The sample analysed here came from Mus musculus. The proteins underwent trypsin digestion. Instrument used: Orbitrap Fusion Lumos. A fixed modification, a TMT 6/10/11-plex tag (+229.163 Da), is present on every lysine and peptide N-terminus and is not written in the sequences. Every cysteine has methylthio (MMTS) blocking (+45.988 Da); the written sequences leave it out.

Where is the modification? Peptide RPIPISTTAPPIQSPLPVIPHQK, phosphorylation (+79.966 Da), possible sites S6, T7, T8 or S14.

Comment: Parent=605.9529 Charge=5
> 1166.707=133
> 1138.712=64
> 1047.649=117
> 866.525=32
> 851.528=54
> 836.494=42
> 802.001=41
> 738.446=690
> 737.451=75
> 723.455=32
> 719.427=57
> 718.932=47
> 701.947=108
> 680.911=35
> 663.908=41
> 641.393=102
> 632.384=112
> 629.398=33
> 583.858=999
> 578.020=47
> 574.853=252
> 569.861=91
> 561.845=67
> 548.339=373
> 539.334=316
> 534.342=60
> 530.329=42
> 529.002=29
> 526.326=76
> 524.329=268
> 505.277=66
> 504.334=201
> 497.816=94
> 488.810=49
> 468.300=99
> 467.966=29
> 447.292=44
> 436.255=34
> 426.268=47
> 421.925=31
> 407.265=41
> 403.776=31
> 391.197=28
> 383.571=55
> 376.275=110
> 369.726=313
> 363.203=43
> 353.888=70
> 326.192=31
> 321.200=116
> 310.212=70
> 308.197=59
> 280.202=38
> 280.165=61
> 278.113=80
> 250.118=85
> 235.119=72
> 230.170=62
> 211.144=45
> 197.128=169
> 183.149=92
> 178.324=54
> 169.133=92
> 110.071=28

Agreement with b8++ at 548.339, b9++ at 583.858 and b9+ at 1166.707 is found for S14 but not for T8. Modification at S14 explains b8++ at 548.339, b9++ at 583.858 and b9+ at 1166.707; modification at T7 does not. It is S14, and not S6, that fits b8++ at 548.339, b9++ at 583.858 and b9+ at 1166.707. site: S14 | peptide: RPIPISTTAPPIQS(+79.97)PLPVIPHQK.

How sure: near certain, 98%
What each peak is: imm. H (110.071), internal PV-CO (169.133), internal PI-CO (183.149), internal PV (197.128), internal PI (211.144), intact tag (230.170), internal PH (235.119), internal PIP (308.197), internal LPV (310.212), y3++ (321.200), y4++ (369.726), y1+ (376.275), b5++ (403.776), internal PLPV (407.265), y5++ (426.268), internal PPIQ (436.255), b6++ (447.292), b7-H2O++ (488.810), b7++ (497.816), y2+ (504.334), y7++ (524.329), b8-H2O++ (539.334), b8++ (548.339), b9-H2O++ (574.853), b9++ (583.858), y9++ (629.398), b10++ (632.384), y3+ (641.393), y10-H3PO4++ (663.908), b11++ (680.911), b12++ (737.451), y4+ (738.446), y5+ (851.528), y7+ (1047.649), a9+ (1138.712), b9+ (1166.707)